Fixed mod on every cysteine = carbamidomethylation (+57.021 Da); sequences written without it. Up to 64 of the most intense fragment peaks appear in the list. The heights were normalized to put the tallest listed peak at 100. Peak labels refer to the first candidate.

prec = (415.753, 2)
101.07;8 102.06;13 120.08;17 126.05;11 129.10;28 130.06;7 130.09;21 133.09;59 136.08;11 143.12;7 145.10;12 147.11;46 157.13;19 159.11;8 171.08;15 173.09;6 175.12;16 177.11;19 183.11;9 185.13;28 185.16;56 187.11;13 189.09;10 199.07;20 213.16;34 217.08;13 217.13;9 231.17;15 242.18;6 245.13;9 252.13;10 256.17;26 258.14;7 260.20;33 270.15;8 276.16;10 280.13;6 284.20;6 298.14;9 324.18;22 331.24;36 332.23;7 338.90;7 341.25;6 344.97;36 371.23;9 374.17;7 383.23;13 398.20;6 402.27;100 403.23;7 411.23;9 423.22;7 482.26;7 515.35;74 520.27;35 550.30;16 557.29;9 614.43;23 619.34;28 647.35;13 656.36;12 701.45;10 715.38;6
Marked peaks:
102.06 → a1
129.10 → y1-18
130.09 → y1-17
147.11 → y1
189.09 → a2
199.07 → b2-18
217.08 → b2
256.17 → int(LAA)
260.20 → y2
284.20 → int(VLA)
298.14 → b3-18
331.24 → y3
371.23 → int(SVLA)
402.27 → y4
411.23 → b4-18
482.26 → b5-18
515.35 → y5
614.43 → y6
701.45 → y7
Proposed peptide: ESVLAALK (confidence 99%)
Mods: none
Formula: C37H67N9O12
Calculated monoisotopic mass: 829.4909 Da
Explained intensity: 42%
Bond coverage: 7 of 7
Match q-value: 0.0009
Source protein: Glutamyl-tRNA(Gln) amidotransferase subunit A (gatA, O06491)
Position in protein: 278-285
Taxon: Bacillus subtilis
Stretches of unproven order: none

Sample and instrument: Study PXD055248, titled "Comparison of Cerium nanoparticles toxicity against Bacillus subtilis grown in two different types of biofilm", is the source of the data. Organism(s): Bacillus subtilis. Sample conditions: strain: NCIB3610. Peptides were produced with trypsin as the protease. For these measurements the instrument was Q Exactive.